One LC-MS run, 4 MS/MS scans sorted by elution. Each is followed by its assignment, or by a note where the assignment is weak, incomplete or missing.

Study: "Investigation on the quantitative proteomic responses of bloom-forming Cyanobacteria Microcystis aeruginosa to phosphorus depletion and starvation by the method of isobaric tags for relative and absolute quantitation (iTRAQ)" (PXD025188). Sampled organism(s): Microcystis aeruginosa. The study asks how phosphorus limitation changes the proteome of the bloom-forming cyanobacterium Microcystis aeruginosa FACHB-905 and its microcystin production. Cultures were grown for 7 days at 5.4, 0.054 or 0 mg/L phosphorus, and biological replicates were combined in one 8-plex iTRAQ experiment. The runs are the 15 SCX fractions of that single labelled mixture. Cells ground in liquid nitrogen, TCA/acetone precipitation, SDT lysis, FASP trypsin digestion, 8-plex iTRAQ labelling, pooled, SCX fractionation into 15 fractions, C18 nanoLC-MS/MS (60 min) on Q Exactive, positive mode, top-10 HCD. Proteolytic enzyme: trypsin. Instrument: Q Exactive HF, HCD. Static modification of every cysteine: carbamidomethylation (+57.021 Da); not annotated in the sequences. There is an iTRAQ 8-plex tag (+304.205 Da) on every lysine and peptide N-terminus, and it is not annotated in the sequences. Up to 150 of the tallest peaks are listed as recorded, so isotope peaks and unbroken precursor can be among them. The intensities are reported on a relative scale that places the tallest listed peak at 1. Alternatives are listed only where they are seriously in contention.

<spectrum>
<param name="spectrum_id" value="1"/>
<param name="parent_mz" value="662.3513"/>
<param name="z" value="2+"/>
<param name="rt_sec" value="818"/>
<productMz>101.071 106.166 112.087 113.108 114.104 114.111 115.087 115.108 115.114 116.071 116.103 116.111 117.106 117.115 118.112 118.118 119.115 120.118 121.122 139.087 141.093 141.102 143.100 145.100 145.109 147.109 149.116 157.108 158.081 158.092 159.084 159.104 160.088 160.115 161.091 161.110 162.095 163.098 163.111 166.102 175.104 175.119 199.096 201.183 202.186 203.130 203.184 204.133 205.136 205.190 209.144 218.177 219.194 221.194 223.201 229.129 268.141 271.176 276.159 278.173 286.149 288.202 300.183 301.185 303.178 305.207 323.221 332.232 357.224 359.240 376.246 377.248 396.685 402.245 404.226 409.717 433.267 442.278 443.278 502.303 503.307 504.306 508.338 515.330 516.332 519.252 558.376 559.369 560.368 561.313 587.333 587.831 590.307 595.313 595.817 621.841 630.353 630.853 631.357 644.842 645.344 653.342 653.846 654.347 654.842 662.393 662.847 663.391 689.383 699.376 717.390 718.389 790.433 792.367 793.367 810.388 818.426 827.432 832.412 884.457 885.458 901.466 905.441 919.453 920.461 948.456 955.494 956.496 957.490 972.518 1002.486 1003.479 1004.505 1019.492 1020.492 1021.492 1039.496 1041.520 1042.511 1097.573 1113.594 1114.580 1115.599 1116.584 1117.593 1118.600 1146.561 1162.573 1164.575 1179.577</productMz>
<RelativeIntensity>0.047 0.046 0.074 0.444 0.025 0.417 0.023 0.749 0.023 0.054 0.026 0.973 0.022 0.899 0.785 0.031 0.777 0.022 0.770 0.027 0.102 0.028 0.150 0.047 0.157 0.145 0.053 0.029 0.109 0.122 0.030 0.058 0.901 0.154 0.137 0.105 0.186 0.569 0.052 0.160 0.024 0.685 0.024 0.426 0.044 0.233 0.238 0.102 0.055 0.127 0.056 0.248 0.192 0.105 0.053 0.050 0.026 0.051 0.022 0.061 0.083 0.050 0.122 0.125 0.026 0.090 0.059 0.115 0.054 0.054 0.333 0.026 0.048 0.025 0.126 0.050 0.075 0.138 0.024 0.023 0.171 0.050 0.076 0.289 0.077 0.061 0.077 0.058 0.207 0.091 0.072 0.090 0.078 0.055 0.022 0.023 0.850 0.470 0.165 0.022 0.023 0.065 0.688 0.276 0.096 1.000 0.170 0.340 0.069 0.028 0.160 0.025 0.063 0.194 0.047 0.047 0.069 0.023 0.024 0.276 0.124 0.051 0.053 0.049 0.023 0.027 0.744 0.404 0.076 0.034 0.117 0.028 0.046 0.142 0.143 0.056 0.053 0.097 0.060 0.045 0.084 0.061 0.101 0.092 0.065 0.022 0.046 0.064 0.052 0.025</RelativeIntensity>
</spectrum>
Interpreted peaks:
m/z 101.07: immonium Q
m/z 112.09: immonium R-17
m/z 113.11: tag reporter
m/z 114.10: tag reporter
m/z 114.11: tag reporter
m/z 115.11: tag reporter
m/z 115.11: tag reporter
m/z 116.10: tag reporter
m/z 116.11: tag reporter
m/z 117.11: tag reporter
m/z 117.12: tag reporter
m/z 118.11: tag reporter
m/z 118.12: tag reporter
m/z 119.12: tag reporter
m/z 120.12: tag reporter
m/z 121.12: tag reporter
m/z 157.11: y1-18
m/z 158.09: y1-17
m/z 175.12: y1
m/z 271.18: y2-17
m/z 288.20: y2
m/z 359.24: y3
m/z 376.25: b1
m/z 377.25: b1 iso1
m/z 433.27: b2
m/z 442.28: y4-64
m/z 443.28: y4-64 iso1
m/z 630.35: precursor-64^2
m/z 630.85: precursor-64^2 iso1
m/z 631.36: precursor-64^2 iso2
m/z 653.34: precursor-18^2
m/z 653.85: precursor-17^2
m/z 654.35: precursor-17^2 iso1
m/z 689.38: b4
m/z 699.38: y6-64
m/z 790.43: a5
m/z 818.43: b5
m/z 827.43: y7-64
m/z 884.46: y8-64
m/z 885.46: y8-64 iso1
m/z 901.47: b6-64
m/z 948.46: y8
m/z 1019.49: b7-17
m/z 1020.49: b7-17 iso1
m/z 1021.49: b7-17 iso2
Possible identities:
1) AGQQEM[Oxidation]ALR - 90%
Precursor error: -2.9 ppm | Source protein: Periplasmic protein (MAE_24270, B0JH97) | Location: 185-193

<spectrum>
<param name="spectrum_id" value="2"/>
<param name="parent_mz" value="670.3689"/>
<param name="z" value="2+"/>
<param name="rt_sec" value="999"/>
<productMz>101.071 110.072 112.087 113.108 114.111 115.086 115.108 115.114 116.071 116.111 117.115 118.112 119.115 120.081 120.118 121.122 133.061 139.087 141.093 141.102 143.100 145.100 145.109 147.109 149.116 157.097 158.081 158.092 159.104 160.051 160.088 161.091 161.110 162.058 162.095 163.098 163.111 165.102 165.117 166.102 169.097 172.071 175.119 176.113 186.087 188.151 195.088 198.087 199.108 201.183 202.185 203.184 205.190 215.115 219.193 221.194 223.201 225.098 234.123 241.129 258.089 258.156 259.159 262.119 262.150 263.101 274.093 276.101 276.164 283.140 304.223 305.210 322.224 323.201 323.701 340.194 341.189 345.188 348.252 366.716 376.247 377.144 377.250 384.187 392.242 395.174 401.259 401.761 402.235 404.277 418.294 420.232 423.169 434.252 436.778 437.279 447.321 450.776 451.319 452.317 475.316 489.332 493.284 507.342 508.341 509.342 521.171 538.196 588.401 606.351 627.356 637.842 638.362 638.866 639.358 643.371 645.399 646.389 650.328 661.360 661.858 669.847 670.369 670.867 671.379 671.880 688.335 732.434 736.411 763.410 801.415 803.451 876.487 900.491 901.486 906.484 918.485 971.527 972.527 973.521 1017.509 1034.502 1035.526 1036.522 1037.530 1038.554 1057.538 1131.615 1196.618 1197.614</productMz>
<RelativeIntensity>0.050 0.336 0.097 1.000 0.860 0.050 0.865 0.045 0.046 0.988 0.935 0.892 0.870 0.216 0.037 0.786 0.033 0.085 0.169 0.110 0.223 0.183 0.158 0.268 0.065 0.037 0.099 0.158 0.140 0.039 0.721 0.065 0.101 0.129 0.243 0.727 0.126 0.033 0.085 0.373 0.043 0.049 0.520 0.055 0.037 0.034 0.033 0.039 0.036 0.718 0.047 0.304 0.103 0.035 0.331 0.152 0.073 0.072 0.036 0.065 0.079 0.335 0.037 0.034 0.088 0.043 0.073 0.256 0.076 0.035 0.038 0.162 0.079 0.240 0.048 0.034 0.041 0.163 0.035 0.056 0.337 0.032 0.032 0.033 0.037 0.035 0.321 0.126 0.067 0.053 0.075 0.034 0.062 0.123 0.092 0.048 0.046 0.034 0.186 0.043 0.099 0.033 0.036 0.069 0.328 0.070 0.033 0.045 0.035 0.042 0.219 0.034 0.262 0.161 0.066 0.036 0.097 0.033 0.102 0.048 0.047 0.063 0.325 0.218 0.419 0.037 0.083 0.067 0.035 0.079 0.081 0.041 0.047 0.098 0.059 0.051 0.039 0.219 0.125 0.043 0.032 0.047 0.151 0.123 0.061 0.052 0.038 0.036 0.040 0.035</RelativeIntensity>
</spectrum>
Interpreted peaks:
m/z 112.09: immonium R-17
m/z 113.11: tag reporter
m/z 114.11: tag reporter
m/z 115.11: tag reporter
m/z 115.11: tag reporter
m/z 116.11: tag reporter
m/z 117.12: tag reporter
m/z 118.11: tag reporter
m/z 119.12: tag reporter
m/z 120.12: tag reporter
m/z 121.12: tag reporter
m/z 158.09: y1-17
m/z 175.12: y1
m/z 258.16: y2-18
m/z 259.16: y2-18 iso1
m/z 276.16: y2
m/z 305.21: whole tag
m/z 345.19: y3-18
m/z 434.25: b1
m/z 493.28: a2
m/z 650.33: b3
m/z 661.36: precursor-18^2
m/z 661.86: precursor-18^2 iso1
m/z 670.37: precursor^2
m/z 670.87: precursor^2 iso1
m/z 763.41: b4
m/z 876.49: b5
m/z 906.48: y8
Possible identities:
1) ESEILTSTR - 75%

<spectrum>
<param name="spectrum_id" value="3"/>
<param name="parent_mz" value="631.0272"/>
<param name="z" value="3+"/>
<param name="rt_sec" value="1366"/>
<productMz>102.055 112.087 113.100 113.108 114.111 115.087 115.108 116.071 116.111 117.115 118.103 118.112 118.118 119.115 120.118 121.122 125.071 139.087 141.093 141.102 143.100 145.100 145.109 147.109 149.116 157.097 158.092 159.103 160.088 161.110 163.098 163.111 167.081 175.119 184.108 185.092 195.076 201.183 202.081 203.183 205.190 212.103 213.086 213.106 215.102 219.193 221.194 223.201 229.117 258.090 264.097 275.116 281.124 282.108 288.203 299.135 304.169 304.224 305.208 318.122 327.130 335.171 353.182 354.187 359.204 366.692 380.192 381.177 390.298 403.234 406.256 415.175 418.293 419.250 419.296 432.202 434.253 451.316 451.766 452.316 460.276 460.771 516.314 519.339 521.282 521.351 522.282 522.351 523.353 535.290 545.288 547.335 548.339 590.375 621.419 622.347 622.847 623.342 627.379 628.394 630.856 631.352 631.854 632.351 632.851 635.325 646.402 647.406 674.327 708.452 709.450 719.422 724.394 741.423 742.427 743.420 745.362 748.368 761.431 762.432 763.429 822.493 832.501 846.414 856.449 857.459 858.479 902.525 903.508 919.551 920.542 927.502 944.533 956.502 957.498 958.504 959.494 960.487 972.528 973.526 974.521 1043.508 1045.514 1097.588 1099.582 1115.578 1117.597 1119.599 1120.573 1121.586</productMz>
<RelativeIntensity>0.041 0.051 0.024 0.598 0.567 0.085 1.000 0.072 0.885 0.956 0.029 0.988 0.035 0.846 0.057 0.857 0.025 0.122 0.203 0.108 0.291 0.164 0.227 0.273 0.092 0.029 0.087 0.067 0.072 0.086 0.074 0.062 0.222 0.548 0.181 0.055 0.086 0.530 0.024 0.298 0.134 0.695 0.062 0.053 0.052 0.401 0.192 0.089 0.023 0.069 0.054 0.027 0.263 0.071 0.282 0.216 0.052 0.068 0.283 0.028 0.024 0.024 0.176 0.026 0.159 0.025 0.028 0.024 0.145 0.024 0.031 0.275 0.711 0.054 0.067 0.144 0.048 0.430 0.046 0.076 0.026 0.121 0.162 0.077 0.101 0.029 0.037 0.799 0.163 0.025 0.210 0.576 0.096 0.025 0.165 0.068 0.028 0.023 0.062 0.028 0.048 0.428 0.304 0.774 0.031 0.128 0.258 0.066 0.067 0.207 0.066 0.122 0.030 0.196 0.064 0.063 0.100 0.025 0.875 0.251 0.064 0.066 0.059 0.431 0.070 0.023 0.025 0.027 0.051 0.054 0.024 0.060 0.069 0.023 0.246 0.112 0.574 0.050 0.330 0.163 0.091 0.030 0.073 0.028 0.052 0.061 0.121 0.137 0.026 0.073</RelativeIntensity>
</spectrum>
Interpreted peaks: none
Possible identities: no confident match

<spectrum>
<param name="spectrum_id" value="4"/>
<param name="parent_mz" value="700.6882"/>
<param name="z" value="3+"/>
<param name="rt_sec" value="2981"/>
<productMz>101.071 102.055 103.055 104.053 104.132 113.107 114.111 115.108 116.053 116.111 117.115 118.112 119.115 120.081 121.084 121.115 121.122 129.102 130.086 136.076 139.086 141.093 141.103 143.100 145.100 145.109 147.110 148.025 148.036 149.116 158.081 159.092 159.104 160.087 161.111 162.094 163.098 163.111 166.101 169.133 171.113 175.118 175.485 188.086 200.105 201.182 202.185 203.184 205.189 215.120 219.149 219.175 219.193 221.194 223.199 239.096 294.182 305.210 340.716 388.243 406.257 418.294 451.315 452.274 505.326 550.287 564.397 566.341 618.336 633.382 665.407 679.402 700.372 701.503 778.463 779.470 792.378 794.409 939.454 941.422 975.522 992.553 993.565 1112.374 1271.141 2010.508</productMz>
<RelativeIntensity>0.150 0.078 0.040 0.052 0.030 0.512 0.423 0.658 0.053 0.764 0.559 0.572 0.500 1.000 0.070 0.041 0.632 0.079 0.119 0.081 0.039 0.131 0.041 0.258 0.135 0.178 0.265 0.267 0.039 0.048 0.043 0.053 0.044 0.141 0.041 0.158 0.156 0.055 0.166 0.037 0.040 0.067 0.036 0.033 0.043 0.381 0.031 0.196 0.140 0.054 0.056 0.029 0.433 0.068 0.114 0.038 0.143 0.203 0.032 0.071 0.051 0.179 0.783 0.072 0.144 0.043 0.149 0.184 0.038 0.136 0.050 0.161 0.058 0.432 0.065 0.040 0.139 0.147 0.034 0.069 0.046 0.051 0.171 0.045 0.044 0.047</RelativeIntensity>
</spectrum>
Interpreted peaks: none
Possible identities: unassigned